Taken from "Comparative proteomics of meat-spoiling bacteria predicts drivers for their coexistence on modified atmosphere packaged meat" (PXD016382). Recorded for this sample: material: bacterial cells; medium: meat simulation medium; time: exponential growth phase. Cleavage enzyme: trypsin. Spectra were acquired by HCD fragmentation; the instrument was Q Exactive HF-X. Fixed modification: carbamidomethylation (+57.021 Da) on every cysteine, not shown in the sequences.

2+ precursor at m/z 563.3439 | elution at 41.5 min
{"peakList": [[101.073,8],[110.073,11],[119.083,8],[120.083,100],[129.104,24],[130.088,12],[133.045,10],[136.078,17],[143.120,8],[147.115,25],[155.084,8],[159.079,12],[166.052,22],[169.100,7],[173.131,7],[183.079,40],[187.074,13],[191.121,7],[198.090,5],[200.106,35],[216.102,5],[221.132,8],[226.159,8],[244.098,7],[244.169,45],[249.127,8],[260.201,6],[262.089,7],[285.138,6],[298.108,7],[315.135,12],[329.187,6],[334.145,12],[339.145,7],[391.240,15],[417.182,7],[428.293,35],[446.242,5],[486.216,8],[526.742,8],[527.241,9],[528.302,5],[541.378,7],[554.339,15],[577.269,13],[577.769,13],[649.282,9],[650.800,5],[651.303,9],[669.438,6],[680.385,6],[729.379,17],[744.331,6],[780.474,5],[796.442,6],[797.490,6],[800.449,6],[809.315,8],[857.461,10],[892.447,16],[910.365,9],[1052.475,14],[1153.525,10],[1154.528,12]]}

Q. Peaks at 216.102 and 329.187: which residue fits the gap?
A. Here the gap is 113.085, a match for leucine or isoleucine (L/I) with its residue mass of 113.084.

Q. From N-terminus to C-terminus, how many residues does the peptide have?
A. Number of residues: 10.

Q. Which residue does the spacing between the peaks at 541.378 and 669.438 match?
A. The residue matching the gap of 128.060 is glutamine (Q), residue mass 128.059.

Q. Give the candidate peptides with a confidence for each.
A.
- QSLQQIPAIK, secure

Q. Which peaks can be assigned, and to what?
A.
101.073: a1
129.104: y1-H2O
130.088: y1-NH3
147.115: y1
198.090: b2-H2O
216.102: b2
260.201: y2
329.187: b3
428.293: y4
541.378: y5
554.339: parent-H2O^2+
669.438: y6
680.385: b6-H2O
780.474: y7-NH3

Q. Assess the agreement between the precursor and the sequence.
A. The error is +15.9 ppm, given a calculated m/z of 563.3350.